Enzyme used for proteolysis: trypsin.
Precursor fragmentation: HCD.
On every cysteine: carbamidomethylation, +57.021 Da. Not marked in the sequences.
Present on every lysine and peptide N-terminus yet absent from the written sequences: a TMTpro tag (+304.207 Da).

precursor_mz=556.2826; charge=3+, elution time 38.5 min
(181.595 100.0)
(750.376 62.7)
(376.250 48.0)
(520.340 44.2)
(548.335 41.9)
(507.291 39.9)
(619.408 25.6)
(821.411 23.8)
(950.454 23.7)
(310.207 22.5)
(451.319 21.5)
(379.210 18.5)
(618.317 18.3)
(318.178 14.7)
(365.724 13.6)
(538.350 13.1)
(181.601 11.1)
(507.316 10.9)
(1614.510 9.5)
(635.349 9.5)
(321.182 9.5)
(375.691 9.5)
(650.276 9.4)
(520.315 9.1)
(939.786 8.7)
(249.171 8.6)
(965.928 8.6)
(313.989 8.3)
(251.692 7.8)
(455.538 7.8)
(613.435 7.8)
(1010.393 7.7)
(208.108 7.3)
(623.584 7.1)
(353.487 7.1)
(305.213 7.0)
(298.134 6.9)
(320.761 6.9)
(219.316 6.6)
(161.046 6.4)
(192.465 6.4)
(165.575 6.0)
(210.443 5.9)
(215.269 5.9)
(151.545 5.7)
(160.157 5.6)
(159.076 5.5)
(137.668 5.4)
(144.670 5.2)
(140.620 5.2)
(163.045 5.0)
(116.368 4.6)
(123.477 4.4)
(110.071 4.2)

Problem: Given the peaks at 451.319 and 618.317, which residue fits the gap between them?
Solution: The spacing of 166.998 matches serine (S) with phosphorylation, whose residue mass is 166.998.

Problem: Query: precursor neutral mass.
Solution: Taking the proton mass 1.00728 off the m/z and then multiplying by 3 gives 1665.826 Da.

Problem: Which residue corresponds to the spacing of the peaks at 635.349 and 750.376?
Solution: The gap equals 115.027 and corresponds to aspartate (D), which has a residue mass of 115.027.

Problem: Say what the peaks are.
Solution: y1 451.319, y2 618.317, b1 376.250, b2 507.291, b3 635.349, b4 750.376, b5 821.411, b6 950.454, y2-H3PO4 520.340, y3-H3PO4 619.408, y3-H3PO4++ 310.207, intact tag 305.213

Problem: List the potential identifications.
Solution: AMQDAEVS(+79.97)K
Reliability: 0.99
Close rivals: none found

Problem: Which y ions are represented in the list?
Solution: y1 and y2.

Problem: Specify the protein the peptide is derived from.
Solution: Stress-70 protein, mitochondrial (Hspa9, P38647), residues 369 to 377.

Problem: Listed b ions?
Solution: b1, b2, b3, b4, b5 and b6.

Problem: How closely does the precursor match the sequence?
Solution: We calculate m/z 556.2837, so the error is -2.1 ppm.